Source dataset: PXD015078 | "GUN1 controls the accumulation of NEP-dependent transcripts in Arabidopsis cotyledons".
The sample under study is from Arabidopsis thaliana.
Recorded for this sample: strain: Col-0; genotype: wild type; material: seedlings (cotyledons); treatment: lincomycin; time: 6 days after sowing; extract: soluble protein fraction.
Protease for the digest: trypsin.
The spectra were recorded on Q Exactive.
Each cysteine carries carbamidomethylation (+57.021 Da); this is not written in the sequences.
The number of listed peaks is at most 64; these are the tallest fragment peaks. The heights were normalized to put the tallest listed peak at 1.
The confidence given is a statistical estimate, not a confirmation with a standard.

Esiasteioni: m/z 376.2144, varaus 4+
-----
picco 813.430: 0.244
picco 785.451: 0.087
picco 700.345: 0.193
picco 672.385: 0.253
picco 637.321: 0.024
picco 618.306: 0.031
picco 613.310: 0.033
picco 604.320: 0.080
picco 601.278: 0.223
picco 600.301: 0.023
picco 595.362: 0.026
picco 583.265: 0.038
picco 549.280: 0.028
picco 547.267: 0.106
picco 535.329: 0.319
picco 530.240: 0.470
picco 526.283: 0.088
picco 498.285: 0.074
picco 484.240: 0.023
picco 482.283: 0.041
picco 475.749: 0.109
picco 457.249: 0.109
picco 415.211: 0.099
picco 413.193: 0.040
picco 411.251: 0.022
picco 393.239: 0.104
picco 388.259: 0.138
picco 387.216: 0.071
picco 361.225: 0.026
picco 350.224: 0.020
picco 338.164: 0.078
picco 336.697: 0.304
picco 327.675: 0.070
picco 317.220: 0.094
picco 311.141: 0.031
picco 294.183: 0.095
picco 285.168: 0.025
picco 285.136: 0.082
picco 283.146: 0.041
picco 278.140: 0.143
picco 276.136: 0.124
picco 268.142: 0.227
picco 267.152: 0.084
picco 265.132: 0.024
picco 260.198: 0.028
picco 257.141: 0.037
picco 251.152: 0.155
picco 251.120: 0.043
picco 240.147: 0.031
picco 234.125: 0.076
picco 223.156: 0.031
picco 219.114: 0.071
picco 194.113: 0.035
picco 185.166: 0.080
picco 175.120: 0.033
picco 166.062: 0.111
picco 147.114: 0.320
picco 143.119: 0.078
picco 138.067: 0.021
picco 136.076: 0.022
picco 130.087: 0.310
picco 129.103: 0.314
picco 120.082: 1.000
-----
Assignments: 120.08 is imm(F), 129.10 is y1-H2O, 130.09 is y1-NH3, 147.11 is y1, 219.11 is int FA, 223.16 is int IH-CO, 251.15 is int IH, 257.14 is int HF-CO, 260.20 is y2, 265.13 is b4-H2O^2+, 268.14 is b2-NH3, 276.14 is int FAG, 285.14 is int HF, 285.17 is b2, 317.22 is y3, 336.70 is y6^2+, 388.26 is y4, 393.24 is y7^2+, 413.19 is int HFAG, 415.21 is b3-NH3, 475.75 is b8-NH3^2+, 530.24 is b4-NH3, 535.33 is y5, 547.27 is b4, 549.28 is b9-NH3^2+, 600.30 is b5-H2O, 601.28 is b5-NH3, 613.31 is b11-NH3^2+, 618.31 is b5, 672.39 is y6, 700.35 is b6-NH3, 813.43 is b7-NH3
Call: QRFDAVIHFAGLK
Assignment confidence: 99%
Monoisotopic mass: 1500.8201 Da; Precursor error: +5.6 ppm; Intensity explained: 76%; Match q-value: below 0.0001; Measured neutral mass: 1500.828 Da; Order not fixed by the main ion series: Q1-R2, F3-D4